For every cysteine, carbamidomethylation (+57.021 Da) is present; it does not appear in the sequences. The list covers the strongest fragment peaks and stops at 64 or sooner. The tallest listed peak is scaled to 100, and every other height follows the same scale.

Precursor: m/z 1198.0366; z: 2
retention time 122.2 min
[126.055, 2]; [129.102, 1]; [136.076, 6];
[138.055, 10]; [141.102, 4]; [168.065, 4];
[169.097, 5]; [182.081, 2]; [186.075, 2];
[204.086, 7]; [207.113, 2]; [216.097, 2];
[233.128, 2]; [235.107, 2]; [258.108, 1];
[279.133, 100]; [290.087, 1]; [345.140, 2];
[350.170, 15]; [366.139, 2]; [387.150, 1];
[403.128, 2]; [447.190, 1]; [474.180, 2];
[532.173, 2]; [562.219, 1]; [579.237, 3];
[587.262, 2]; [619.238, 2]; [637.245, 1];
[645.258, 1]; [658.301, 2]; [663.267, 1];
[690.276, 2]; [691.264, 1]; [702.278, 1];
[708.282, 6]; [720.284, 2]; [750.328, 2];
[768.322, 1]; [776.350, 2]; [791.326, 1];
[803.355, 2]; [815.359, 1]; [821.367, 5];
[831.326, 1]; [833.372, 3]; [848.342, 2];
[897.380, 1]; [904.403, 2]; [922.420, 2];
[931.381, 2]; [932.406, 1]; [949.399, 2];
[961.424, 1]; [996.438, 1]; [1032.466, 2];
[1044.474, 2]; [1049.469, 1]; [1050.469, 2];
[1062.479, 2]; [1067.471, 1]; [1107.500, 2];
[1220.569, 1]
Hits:
1. AYSQEEITQGLEM(+15.99)GDTLYAPY, probability 0.99
Precursor mass error: +0.6 ppm
Explained intensity: 70%
From protein: Retinoic acid-induced protein 3 (Gprc5a, Q8BHL4)
Organism: Mus musculus
Residues whose order the peaks leave open: A1-Y2, S3-E5, E12-Y18
Ion assignments:
- y_1, 182.081
- y_2, 279.133
- y_3, 350.170
- b_2, 235.107
- b_5, 579.237
- b_6, 708.282
- b_7, 821.367
- b_8, 922.420
- b_9, 1050.469
- b_10, 1107.500
- b_11, 1220.569
- b_5-NH3, 562.219
- b_6-H2O, 690.276
- b_7-H2O, 803.355
- b_8-H2O, 904.403
- b_9-H2O, 1032.466
- a_2, 207.113
- internal-AP-CO, 141.102
- internal-AP, 169.097
- internal-SQ, 216.097
- internal-QE, 258.108
- internal-SQE, 345.140
- internal-QEE, 387.150
- internal-GLEM(+15.99), 447.190
- internal-SQEE, 474.180
- imm Y, 136.076

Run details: Taxon: Mus musculus. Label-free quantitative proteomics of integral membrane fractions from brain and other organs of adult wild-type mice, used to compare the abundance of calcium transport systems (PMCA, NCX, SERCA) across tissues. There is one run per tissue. The sample: genotype: wild type; material: lung; extract: integral membrane fraction (carbonate-extracted); time: adult. The protease here was trypsin.